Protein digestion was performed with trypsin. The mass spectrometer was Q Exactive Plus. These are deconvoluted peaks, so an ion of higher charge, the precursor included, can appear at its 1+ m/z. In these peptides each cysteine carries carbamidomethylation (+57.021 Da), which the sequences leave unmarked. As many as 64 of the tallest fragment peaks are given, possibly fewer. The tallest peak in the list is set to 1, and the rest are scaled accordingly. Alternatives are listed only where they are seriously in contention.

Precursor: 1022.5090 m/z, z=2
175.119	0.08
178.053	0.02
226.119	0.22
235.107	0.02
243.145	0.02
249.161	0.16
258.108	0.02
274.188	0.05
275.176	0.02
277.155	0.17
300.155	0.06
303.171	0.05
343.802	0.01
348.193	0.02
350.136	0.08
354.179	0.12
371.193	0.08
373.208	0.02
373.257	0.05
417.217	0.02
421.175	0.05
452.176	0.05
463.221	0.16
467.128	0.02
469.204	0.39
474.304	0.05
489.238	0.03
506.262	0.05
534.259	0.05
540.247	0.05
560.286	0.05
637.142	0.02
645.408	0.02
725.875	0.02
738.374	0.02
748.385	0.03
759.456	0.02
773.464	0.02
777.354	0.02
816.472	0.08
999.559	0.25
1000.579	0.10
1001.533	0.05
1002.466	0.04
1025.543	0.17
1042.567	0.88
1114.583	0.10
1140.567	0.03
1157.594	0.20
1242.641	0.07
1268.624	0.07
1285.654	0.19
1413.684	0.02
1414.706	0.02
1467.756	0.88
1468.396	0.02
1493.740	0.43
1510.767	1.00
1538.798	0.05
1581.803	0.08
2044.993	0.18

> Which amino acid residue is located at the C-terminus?
Arginine, symbol R.

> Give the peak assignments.
175.119 → y1
226.119 → int(PQ)
249.161 → a2
258.108 → int(ADA)
274.188 → y2
277.155 → b2
300.155 → int(LAD)
348.193 → b3
354.179 → int(PQQ)
371.193 → int(LADA)
373.257 → y3
463.221 → b4
469.204 → int(PQQD)
474.304 → y4
506.262 → a5
534.259 → b5
645.408 → y5
759.456 → y6
777.354 → b14-NH3 2+
816.472 → y7
1025.543 → y9-NH3
1042.567 → y9
1140.567 → y10-NH3
1157.594 → y10
1268.624 → y11-NH3
1285.654 → y11
1493.740 → y13-NH3
1510.767 → y13
1581.803 → y14

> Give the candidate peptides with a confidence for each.
YLADAPQQDPEGNK(+43.01)TVVR - fairly confident, 90%

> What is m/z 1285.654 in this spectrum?
What appears at m/z 1285.654 is y11, namely the last 11 residues (QDPEGNKTVVR), charge 1+.

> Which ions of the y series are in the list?
y1, y2, y3, y4, y5, y6, y7, y9, y10, y11, y13 and y14.

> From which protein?
DNA topoisomerase 1 (topA, A0ABD0BXG8), residues 813 to 830.

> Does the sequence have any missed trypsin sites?
Zero.